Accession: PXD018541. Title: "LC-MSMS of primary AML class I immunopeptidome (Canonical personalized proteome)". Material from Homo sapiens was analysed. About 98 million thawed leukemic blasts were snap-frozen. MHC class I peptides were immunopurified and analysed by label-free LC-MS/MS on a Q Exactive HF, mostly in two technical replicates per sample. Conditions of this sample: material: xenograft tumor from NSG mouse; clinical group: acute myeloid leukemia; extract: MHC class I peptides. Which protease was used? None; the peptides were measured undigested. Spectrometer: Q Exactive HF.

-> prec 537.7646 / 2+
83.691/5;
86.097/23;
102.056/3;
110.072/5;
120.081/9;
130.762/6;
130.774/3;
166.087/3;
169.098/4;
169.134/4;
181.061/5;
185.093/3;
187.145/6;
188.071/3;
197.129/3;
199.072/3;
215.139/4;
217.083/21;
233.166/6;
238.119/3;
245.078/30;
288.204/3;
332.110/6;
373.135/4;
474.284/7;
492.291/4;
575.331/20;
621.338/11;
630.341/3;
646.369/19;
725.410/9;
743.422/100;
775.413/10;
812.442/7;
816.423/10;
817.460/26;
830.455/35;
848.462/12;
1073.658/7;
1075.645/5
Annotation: 288.204 [y2 +RL] | 474.284 [y3 +W] | 575.331 [y4 +T] | 646.369 [y5 +A] | 743.422 [y6 +P] | 830.455 [y7 +S] | 245.078 [b2 +DE] | 332.110 [b3 +S] | 725.410 [y6-H2O] | 812.442 [y7-H2O] | 217.083 [a2] | 169.098 [PA internal] | 185.093 [SP internal] | 86.097 [imm(L/I)] | 102.056 [imm(E)]
Top hit: DESPATWRL (prob. 0.99)
Molecular formula: C47H71N13O16
Calculated monoisotopic mass: 1073.5142 Da
Precursor mass error: +0.4 ppm
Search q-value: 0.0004
Taxon: Homo sapiens
Neutral mass: 1073.515 Da
Residues the ladder does not order: D1-E2, R8-L9